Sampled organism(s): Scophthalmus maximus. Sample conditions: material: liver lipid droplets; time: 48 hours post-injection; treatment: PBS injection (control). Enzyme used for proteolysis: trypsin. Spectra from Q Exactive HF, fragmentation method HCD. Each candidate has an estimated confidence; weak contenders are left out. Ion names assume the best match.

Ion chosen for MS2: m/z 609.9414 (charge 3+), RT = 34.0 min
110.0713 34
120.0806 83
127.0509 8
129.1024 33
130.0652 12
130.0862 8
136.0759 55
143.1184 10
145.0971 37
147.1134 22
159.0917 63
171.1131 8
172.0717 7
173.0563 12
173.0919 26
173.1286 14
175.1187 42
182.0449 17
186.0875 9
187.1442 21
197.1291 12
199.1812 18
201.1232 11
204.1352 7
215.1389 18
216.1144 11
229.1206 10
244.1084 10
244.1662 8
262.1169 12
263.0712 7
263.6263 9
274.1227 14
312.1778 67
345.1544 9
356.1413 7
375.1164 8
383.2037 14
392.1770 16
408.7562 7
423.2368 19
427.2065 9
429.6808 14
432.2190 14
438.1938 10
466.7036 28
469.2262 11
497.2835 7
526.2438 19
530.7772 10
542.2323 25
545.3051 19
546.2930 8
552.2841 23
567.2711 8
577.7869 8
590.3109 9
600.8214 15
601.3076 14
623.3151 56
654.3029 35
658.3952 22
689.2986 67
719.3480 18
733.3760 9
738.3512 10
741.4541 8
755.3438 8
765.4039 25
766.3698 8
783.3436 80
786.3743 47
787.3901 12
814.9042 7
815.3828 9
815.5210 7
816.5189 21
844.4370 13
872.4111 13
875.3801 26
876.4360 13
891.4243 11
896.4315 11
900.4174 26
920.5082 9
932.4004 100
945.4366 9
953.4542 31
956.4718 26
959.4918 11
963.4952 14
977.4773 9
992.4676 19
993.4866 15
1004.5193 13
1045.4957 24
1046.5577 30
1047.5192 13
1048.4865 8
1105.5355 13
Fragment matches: y1 +R (175.1187), y2 +H (312.1778), y3 +D (427.2065), y4 +D (542.2323), y5 +F (689.2986), y5^2+ (345.1544), y6 +W (875.3801), y6^2+ (438.1938), y7 +G (932.4004), y7^2+ (466.7036), y8 +I (1045.4957), b3 +HAM[+15.9949] (356.1413), b4 +L (469.2262), b5 +G (526.2438), b5^2+ (263.6263), b6 +Q (654.3029), b7 +E (783.3436), b7^2+ (392.1770), b8 +I (896.4315), b9 +G (953.4542), y6-NH3^2+ (429.6808), b7-CH4SO (719.3480), LG-CO internal (143.1184), LG internal (171.1131), GQ internal (186.0875), GW-CO internal (216.1144), GW internal (244.1084), H immonium (110.0713), F immonium (120.0806), W immonium (159.0917)
ID: HAM[+15.9949]LGQEIGWFDDHR
Estimated probability: 0.90
Next best: none found
Modifications: oxidation on M3
Error: -7.4 ppm
Matched intensity: 45%
Cleavages seen: 12 of 14
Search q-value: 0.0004
Termini: one end was not made by the enzyme
Stretches of unproven order: H1-M3